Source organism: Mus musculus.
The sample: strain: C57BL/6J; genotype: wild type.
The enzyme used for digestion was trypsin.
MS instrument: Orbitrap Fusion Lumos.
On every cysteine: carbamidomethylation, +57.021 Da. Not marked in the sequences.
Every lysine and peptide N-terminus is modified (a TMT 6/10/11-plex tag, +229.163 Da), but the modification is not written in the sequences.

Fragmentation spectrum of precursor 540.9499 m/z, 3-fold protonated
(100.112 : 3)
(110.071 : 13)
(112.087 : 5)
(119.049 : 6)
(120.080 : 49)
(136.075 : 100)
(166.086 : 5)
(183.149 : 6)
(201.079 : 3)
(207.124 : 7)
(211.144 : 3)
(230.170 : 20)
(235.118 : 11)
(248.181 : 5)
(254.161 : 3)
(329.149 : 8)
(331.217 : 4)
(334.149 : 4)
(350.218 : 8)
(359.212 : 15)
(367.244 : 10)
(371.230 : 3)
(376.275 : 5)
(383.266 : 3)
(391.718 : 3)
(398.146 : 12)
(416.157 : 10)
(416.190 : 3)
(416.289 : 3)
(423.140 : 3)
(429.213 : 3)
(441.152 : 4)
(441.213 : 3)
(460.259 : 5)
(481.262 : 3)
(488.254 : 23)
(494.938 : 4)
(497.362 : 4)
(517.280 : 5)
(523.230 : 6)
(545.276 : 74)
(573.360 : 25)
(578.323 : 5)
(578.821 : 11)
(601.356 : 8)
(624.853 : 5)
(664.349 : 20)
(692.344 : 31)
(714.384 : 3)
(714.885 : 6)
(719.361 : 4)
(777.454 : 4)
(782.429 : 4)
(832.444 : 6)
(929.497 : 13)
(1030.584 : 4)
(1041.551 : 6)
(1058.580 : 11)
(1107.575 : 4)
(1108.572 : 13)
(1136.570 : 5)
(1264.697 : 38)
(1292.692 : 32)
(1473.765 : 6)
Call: EEGFPIRPHYF
Conf.: near certain, 99%
Mods: only the fixed ones
Elemental formula: C75[13C]4H110N17[15N]O19
Precursor mass error: -1.3 ppm
Cleavages seen: 10 of 10
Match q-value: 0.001
Protein: Leucine-rich PPR motif-containing protein, mitochondrial (Lrpprc, Q6PB66)
Position in protein: 431-441
Protein's organism: Mus musculus
Measured neutral mass: 1619.828 Da
Termini: one end was not made by the enzyme
Order not shown by the fragments: none
Peaks accounted for: 166.086 = y1 +F, 329.149 = y2 +Y, 719.361 = y5 +RPH, 832.444 = y6 +I, 929.497 = y7 +P, 359.212 = b1 +E, 488.254 = b2 +E, 545.276 = b3 +G, 692.344 = b4 +F, 1058.580 = b7 +PIR, 578.323 = b8^2 +P, 1292.692 = b9 +H, 1041.551 = b7-NH3, 331.217 = a1, 460.259 = a2, 517.280 = a3, 664.349 = a4, 1030.584 = a7, 1264.697 = a9, 183.149 = PI-CO internal, 207.124 = PH-CO internal, 211.144 = PI internal, 235.118 = PH internal, 254.161 = RP internal, 367.244 = PIR internal, 601.356 = PIRPH internal, 110.071 = imm H, 112.087 = imm R-NH3, 120.080 = imm F, 136.075 = imm Y, 230.170 = tag ion